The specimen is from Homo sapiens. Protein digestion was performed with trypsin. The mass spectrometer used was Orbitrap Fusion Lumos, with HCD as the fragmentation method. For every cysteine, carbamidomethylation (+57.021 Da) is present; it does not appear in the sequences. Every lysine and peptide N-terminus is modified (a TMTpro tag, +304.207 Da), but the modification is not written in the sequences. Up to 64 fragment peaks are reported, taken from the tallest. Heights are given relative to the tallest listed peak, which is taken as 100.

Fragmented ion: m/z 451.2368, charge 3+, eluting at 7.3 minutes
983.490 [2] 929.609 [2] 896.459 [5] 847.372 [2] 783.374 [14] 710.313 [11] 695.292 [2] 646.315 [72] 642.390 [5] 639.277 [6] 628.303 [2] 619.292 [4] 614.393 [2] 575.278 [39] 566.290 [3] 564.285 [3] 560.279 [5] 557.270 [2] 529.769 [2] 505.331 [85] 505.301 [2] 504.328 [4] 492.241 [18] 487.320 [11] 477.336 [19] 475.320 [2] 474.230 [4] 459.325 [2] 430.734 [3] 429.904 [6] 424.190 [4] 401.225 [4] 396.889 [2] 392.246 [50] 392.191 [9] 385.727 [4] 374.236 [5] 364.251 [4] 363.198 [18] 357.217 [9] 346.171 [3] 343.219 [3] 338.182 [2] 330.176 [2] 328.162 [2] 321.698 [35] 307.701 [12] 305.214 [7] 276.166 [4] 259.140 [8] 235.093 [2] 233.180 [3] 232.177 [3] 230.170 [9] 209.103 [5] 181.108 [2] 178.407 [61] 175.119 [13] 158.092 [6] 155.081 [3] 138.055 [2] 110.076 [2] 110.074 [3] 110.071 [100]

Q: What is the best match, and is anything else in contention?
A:
1. SLHAM[Oxidation]ESTR (almost certain)

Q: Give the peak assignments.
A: 175.119 y1, 276.166 y2, 363.198 y3, 492.241 y4, 639.277 y5, 710.313 y6, 847.372 y7, 424.190 y7²⁺, 392.246 b1, 505.331 b2, 642.390 b3, 321.698 b3²⁺, 357.217 b4²⁺, 430.734 b5²⁺, 158.092 y1-NH3, 259.140 y2-NH3, 346.171 y3-NH3, 474.230 y4-H2O, 575.278 y5-CH4SO, 646.315 y6-CH4SO, 783.374 y7-CH4SO, 392.191 y7-CH4SO²⁺, 896.459 y8-CH4SO, 487.320 b2-H2O, 529.769 b7-H2O²⁺, 364.251 a1, 477.336 a2, 614.393 a3, 429.904 parent-CH4SO³⁺, 181.108 internal HA-CO, 209.103 internal HA, 110.071 immonium H, 305.214 whole tag